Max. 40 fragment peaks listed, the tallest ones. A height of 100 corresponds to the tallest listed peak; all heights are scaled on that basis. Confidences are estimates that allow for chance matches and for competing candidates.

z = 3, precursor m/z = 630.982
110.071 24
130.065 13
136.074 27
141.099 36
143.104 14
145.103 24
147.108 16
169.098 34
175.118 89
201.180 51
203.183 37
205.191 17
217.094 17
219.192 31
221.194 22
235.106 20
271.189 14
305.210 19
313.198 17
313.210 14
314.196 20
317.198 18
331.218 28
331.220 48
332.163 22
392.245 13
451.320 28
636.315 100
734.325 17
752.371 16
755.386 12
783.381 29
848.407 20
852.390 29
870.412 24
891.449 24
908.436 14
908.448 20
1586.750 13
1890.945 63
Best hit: (itraq8)-SEDFSLPAYMDRR
Chance of being right: 0.99
Formula: C75[13C]7H127N22[15N]O26S; Calculated mass: 1889.9249 Da; Cleavages seen: 7 of 12; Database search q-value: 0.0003; From protein: Cytochrome c oxidase subunit 4 isoform 1, mitochondrial (COX4I1, P13073); Residues: 30-42; Measured neutral mass: 1889.924 Da; Order not fixed by the main ion series: E2-D3, P7-D11
Marked peaks:
m/z 175.118: y1
m/z 331.220: y2
m/z 908.436: y7
m/z 392.245: b1
m/z 636.315: b3
m/z 783.381: b4
m/z 870.412: b5
m/z 313.210: y2-H2O
m/z 314.196: y2-NH3
m/z 755.386: a4
m/z 332.163: internal-PAY
m/z 734.325: internal-PAYMDR
m/z 136.074: Imm-Y
m/z 305.210: cleaved tag

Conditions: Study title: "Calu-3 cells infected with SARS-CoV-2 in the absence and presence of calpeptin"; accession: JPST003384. Organism of origin: Homo sapiens. The study examines how the proteome of the human lung adenocarcinoma cell line Calu-3 changes on SARS-CoV-2 infection. Infection was done with and without calpeptin, a cysteine protease inhibitor that acts on the viral protease Mpro and on host cathepsin L and calpain. Each sample was fractionated, apparently by cation exchange, and the fractions were analysed by LC-MS/MS. Sample details: strain: Calu-3; material: cells. The protease used was trypsin. The spectra were recorded on TripleTOF 5600.